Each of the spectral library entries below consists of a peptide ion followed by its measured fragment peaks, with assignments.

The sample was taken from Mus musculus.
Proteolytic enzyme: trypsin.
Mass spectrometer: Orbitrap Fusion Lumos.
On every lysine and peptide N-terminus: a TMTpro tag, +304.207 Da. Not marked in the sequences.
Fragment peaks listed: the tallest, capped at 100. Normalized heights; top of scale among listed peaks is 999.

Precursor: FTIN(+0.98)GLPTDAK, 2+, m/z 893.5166
[110.1013,28]  [111.1032,29]  [112.1126,35]  [113.9157,26]  [114.5654,26]  [117.7987,36]
[120.0805,67](immonium F)  [124.9091,33]  [144.9599,34]  [171.1125,47](internal GL)  [175.1188,130]  [180.7199,42]
[209.7310,37]  [211.0404,47]  [222.2904,40]  [230.1700,547]  [233.1800,285]  [248.1926,61]
[305.2141,484](cleaved tag)  [314.1343,46](internal PTD)  [323.2254,64]  [345.2243,166]  [388.2873,103]  [404.6806,47]
[420.2418,71]  [424.2877,350](a1)  [451.3198,621](y1)  [452.2827,737](b1)  [509.3033,89]  [522.3573,999](y2)
[525.3323,57](a2)  [535.3204,162](b2-18)  [553.3301,840](b2)  [604.3113,52]  [625.7673,49]  [637.3833,164](y3)
[638.4244,102](a3)  [648.4043,137](b3-18)  [666.4139,353](b3)  [668.3113,49]  [675.3467,92]  [679.3589,89]
[720.4048,382]  [778.4267,63]  [780.4511,56]  [781.4427,580](b4)  [812.4758,63]  [818.4822,87]
[835.4844,908](y5)  [838.4655,323](b5)  [846.4547,75]  [850.4680,111]  [885.5162,90]  [924.5531,246]
[948.5737,61](y6)  [951.5469,236](b6)  [960.4830,73]  [964.5033,65]  [1005.5893,423](y7)  [1069.4684,152]
[1104.6096,65]  [1120.6155,174](y8)  [1121.6201,462]  [1127.5350,52]  [1138.4215,56]  [1216.5430,60]
[1234.7087,56]  [1241.5723,59]  [1265.6750,153]  [1266.6807,416]  [1335.7465,130]  [1337.6997,56]
[1352.6127,116]  [1369.6420,306]  [1609.8920,113]  [1612.9036,66]  [1615.9213,58]  [1626.8989,205]
[1632.6997,70]  [1633.7460,238]  [1634.7273,98]
Match confidence: very strong, 99%

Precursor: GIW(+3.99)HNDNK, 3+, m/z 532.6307
[110.0708,873](immonium H)  [111.0722,40]  [118.0646,29]  [146.0589,184]  [155.0920,23]  [163.0857,37]
[175.1182,27]  [191.0807,94]  [224.1133,23](internal HN-28)  [230.0760,49](internal ND)  [230.1693,199]  [232.1759,25]
[233.1792,64]  [235.0823,21]  [252.1081,147](internal HN)  [265.1075,95]  [282.1341,25]  [300.1441,24](internal W(+3.99)H-28)
[305.2131,351](cleaved tag)  [323.2239,40]  [328.1385,35](internal W(+3.99)H)  [349.1240,30]  [362.2346,390](b1)  [367.1348,85](internal HND)
[388.2868,289]  [405.3131,27]  [447.3238,163](a2)  [451.3181,358](y1)  [457.2399,20](y5-18^2)  [461.3031,25]
[475.3184,489](b2)  [481.1777,29](internal HNDN)  [492.3451,309]  [519.3076,30]  [526.6250,63](prec-18^3)  [539.8107,55]
[548.3351,75](y2-17)  [564.3578,24]  [565.3609,599](y2)  [573.2859,81](b7^2)  [575.3464,22]  [619.2458,29]
[621.4015,34]  [636.3962,26]  [637.3966,718](a3)  [645.3480,29]  [662.3760,34](y3-18)  [665.3914,999](b3)
[680.3870,563](y3)  [690.3713,59]  [709.3600,39]  [717.8743,67]  [728.4512,20]  [730.4657,88]
[756.4455,202]  [760.3741,42]  [771.3507,26]  [774.4551,574](a4)  [776.4259,24](y4-18)  [777.4011,148](y4-17)
[794.4294,571](y4)  [802.4499,221](b4)  [805.3975,78]  [819.4769,112]  [871.3803,28]  [871.4720,85]
[876.4013,41]  [888.4979,124](a5)  [914.4623,179](y5-17)  [916.4932,44](b5)  [931.4878,433](y5)  [941.4703,24]
[1014.4950,49](b6-17)  [1031.5198,392](b6)  [1063.6207,27]  [1083.5176,27]  [1100.5405,61]  [1117.5675,31](a7)
[1121.5605,19](y6)  [1128.5322,56](b7-17)  [1145.5608,52](b7)  [1146.5499,163]  [1163.5731,116]  [1256.5834,40]
[1273.6073,40]  [1274.6505,21]  [1275.6036,73]  [1281.6218,70]  [1282.6460,48]  [1287.6337,113]
[1291.6658,82]  [1349.6902,29]  [1400.6974,27]  [1405.7072,42]  [1418.7142,123]  [1435.7413,250]
[1533.8280,43]  [1550.8539,49]  [1561.8311,42]  [1578.8501,323]
Match confidence: strong, 90%

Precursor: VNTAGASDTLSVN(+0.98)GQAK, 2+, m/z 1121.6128
[138.0545,93]  [168.0650,24]  [173.1493,35]  [179.1690,23]  [186.0753,22]  [204.0867,22]
[216.0975,25](internal NT)  [220.5538,22]  [230.1696,348]  [232.1759,62]  [305.2135,463](cleaved tag)  [323.2234,26]
[376.2868,394](a1)  [388.2868,94]  [403.2775,22]  [404.2820,821](b1)  [415.1918,24]  [421.3080,34]
[428.9345,24]  [432.1714,25]  [441.0398,26]  [451.3187,796](y1)  [478.2706,33]  [485.1944,25]
[490.3295,62](a2)  [517.3230,24]  [518.3244,438](b2)  [521.3540,23]  [522.3560,501](y2)  [527.2485,28]
[546.3007,24]  [552.3153,26](y8-18^2)  [561.2881,30]  [575.3464,48]  [591.3776,127](a3)  [601.3642,33](b3-18)
[618.3859,26]  [619.3717,362](b3)  [632.2885,29]  [632.4061,30](y3-18)  [633.3879,72](y3-17)  [646.3830,48]
[650.4142,124](y3)  [662.4136,112](a4)  [662.4816,22]  [667.3486,28]  [672.3983,97](b4-18)  [690.4090,505](b4)
[704.3522,33]  [706.4342,24]  [707.4353,999](y4)  [747.4305,358](b5)  [790.4722,129](a6)  [818.4667,340](b6)
[822.4615,404](y5)  [848.4332,23]  [853.4470,36]  [877.5065,30](a7)  [887.4841,38](b7-18)  [905.4999,157](b7)
[921.5297,227](y6)  [991.5444,45](y7-17)  [1003.5131,44]  [1007.5544,34]  [1008.5623,494](y7)  [1020.5256,468](b8)
[1060.5284,33]  [1067.5789,29]  [1077.5543,54]  [1103.5759,59]  [1190.6230,23]  [1204.6855,31](y9-18)
[1206.6570,41](a10)  [1216.6477,93](b10-18)  [1222.6919,245](y9)  [1234.6575,194](b10)  [1263.6313,33]  [1286.6582,28]
[1293.6958,38](a11)  [1303.6760,97](b11-18)  [1321.6907,197](b11)  [1337.7106,68](y10)  [1375.6493,28]  [1402.7479,82](b12-18)
[1420.7561,42](b12)  [1424.7522,151](y11)  [1495.7905,54](y12)  [1517.7723,26](b13-18)  [1535.7819,287](b13)  [1552.8092,157](y13)
[1609.8195,50]  [1623.8395,60](y14)  [1702.8555,38](b15-18)  [1720.8519,60](b15)  [1725.8953,59]  [1791.8894,29](b16)
[1838.9401,89](y16)  [1937.9967,23]  [1996.0635,35]  [2224.1982,74]
Match confidence: very strong, 99%

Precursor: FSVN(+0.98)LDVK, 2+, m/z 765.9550
[110.0707,74]  [111.2158,54]  [120.0802,100](immonium F)  [124.3842,49]  [138.2480,55]  [156.0761,86]
[173.1486,80]  [175.1180,101]  [178.3104,68]  [189.5030,63]  [200.8477,72]  [219.2181,72]
[226.1183,91]  [230.1694,325]  [242.2114,117]  [250.0493,73]  [260.5631,85]  [294.7508,72]
[305.2134,317](cleaved tag)  [386.9929,78]  [388.2852,85]  [424.2856,114](a1)  [451.3182,787](y1)  [452.2812,534](b1)
[478.0646,83]  [539.3130,373](b2)  [550.3874,631](y2)  [564.8375,80]  [610.3848,192](a3)  [620.3719,190](b3-18)
[638.3807,347](b3)  [656.3964,85]  [665.4130,217](y3)  [677.4094,132]  [738.3559,91]  [753.4083,999](b4)
[778.4966,876](y4)  [866.4899,187](b5)  [876.5089,112]  [893.5250,727](y5)  [942.3233,96]  [981.5152,575](b6)
[992.5898,105](y6)  [1079.6259,308](y7)  [1080.5996,245]  [1226.7048,145]  [1301.7279,104]  [1352.7435,101]
[1358.7516,136]  [1369.7603,324]
Match confidence: very strong, 99%

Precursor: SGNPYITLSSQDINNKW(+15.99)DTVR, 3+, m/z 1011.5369
[112.7983,26]  [136.7669,29]  [149.2050,42]  [149.2237,44]  [163.8520,32]  [175.1187,155](y1)
[194.4287,30]  [194.7358,32]  [199.2910,32]  [220.5019,36]  [230.1700,175]  [233.1285,67](internal PY-28)
[233.1795,82]  [252.8994,35]  [261.1229,44](internal PY)  [274.1865,46](y2)  [305.2142,169](cleaved tag)  [322.9405,37]
[330.6848,114]  [331.2099,38]  [357.2235,54](y3-18)  [363.5275,43]  [375.2349,485](y3)  [388.2878,81]
[392.2466,165](b1)  [412.2168,57]  [435.1677,38]  [449.2677,94](b2)  [457.2445,68]  [473.2384,47](y4-17)
[490.2622,44](y4)  [533.4172,43]  [535.3146,108](a3)  [563.3109,999](b3)  [614.2886,47]  [621.9371,39]
[674.3252,695](y5-18)  [692.3392,46](y5)  [732.2628,42]  [733.4083,99](y9^2)  [740.6573,38]  [795.4321,163](a5)
[823.4256,387](b5)  [908.5173,57](a6)  [915.9203,38]  [936.5107,257](b6)  [979.0251,40]  [1005.8626,62](prec-17^3)
[1019.5511,53](b7-18)  [1037.5557,134](b7)  [1132.6353,55](b8-18)  [1171.6305,74]  [1227.6395,66]  [1238.6763,64](y7)
[1309.6780,49]  [1352.7225,97](y8)  [1423.2125,49]  [1429.2172,63]  [1430.2443,46]  [1431.7278,57]
[1465.7976,67](y9)  [1580.8334,112](y10)  [1796.9297,82]  [1883.9531,93]  [1909.9510,48]  [2471.2837,89]
[2872.4421,76]  [3016.5830,139]
Match confidence: strong, 90%